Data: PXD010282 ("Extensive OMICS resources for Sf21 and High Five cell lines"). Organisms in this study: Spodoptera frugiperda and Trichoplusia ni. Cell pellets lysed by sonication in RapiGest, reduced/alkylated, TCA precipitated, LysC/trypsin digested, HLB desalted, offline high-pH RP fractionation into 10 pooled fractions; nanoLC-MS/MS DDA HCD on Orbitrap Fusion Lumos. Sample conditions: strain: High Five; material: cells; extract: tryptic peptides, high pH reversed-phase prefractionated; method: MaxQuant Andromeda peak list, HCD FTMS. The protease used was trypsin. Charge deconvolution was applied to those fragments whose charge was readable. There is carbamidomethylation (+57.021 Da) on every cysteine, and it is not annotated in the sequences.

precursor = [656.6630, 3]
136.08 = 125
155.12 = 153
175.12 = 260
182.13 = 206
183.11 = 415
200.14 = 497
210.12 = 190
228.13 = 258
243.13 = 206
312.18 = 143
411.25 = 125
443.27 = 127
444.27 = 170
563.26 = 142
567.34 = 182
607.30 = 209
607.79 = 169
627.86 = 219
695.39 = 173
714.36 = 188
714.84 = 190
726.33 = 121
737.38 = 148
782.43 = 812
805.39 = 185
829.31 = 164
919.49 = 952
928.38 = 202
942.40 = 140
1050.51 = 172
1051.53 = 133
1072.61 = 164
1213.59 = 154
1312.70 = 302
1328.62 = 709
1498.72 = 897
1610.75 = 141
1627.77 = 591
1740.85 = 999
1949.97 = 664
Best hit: QVLEAVDYMHSQGVVHR (prob. 99%)
Modified residues: none | Chemical formula: C85H134N26O26S | Theoretical neutral mass: 1966.9683 Da | Error: -0.6 ppm | Explained intensity: 66% | Bond coverage: 12 of 16 | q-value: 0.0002 | Residues whose order the peaks leave open: Q1-V2, A5-V6, Y8-M9, G13-V14
Fragment assignments: y1 175.12 | y2 312.18 | y3 411.25 | y5 567.34 | y6 695.39 | y7 782.43 | y8 919.49 | y10 1213.59 | y10++ 607.30 | y11 1328.62 | y13 1498.72 | y14 1627.77 | y15 1740.85 | b2 228.13 | y14-NH3 1610.75 | y14-H2O++ 805.39 | b2-H2O 210.12 | b7-H2O 737.38 | a2 200.14 | internal-LE 243.13 | Imm-Y 136.08